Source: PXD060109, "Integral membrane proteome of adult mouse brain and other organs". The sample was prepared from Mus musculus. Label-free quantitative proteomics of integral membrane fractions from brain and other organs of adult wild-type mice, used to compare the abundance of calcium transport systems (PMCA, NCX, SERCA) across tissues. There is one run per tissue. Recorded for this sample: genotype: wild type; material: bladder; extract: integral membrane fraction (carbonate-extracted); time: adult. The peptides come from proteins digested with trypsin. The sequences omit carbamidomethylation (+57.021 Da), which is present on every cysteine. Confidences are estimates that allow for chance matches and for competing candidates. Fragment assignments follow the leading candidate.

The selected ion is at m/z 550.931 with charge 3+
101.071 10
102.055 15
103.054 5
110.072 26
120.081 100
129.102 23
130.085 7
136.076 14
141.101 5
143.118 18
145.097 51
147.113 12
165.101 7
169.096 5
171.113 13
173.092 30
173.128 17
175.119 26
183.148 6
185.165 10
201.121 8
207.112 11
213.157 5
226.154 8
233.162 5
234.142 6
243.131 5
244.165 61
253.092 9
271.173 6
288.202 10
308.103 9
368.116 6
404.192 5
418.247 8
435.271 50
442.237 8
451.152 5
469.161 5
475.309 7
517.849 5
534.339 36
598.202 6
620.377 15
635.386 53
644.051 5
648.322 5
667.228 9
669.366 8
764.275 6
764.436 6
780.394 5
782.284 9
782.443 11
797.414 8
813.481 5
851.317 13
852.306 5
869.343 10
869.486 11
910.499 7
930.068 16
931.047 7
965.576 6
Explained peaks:
| m/z | ion |
|---|---|
| 120.08 | F immonium |
| 635.39 | y5 |
| 435.27 | y3 |
| 534.34 | y4 |
| 175.12 | y1 |
| 110.07 | H immonium |
| 173.13 | int(TV-CO) |
| 102.06 | E immonium |
| 851.32 | b8-H2O |
| 869.49 | y7 |
| 288.20 | y2 |
| 253.09 | int(HD) |
| 418.25 | y3-NH3 |
| 201.12 | int(TV) |
| 764.28 | b7-H2O |
| 271.17 | y2-NH3 |
| 764.44 | y6-H2O |
Candidates, best first:
#1 SPHDDTESFTVFLR, probability 99%
Formula: C73H107N19O25 | Monoisotopic mass: 1649.7686 Da | Bond coverage: 6 of 13 | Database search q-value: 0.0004 | Protein match: Proton-coupled zinc antiporter SLC30A9, mitochondrial (Slc30a9, Q5IRJ6) | Species: Mus musculus | Stretches of unproven order: S1-E7, S8-F9